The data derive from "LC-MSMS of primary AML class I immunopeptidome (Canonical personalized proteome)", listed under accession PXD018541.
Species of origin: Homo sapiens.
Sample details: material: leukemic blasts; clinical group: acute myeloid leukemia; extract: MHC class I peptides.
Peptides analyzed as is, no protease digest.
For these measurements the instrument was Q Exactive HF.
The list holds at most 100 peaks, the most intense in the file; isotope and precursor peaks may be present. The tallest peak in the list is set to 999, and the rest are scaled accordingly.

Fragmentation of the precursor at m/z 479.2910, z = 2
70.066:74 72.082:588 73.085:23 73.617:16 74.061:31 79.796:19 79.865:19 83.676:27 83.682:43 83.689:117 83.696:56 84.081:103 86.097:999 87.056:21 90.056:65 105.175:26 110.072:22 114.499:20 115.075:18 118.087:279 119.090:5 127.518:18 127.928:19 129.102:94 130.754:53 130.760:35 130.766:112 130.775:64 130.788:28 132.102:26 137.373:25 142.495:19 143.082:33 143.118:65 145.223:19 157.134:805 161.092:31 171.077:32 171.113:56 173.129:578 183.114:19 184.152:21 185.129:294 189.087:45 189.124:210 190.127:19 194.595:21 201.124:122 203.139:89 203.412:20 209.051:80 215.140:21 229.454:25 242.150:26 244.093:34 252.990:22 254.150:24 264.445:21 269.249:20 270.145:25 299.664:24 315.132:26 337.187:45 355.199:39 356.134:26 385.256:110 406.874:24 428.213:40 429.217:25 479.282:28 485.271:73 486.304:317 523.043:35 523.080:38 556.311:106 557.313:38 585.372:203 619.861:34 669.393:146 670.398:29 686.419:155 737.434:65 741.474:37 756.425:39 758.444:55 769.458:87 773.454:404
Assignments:
132.102 y1
385.256 y3
486.304 y4
585.372 y5
686.419 y6
773.454 y7
185.129 b2
669.393 y6-NH3
756.425 y7-NH3
254.150 b3-H2O
355.199 b4-H2O
157.134 a2
161.092 internal ST-CO
171.077 internal ST-H2O
173.129 internal LS-CO
183.114 internal LS-H2O
189.087 internal ST
201.124 internal LS
70.066 Imm-P
72.082 Imm-V
74.061 Imm-T
86.097 Imm-L/I
73.085 Imm-V 13C
670.398 y6-NH3 13C
Proposed sequence: ALSTVTPRI
Match probability: 99%
Modified residues: none; Chemical formula: C42H76N12O13; Explained intensity: 63%; Cleavages seen: 6 of 8; Protein match: ATPase family gene 2 protein homolog A (AFG2A, Q8NB90); Precursor neutral mass: 956.567 Da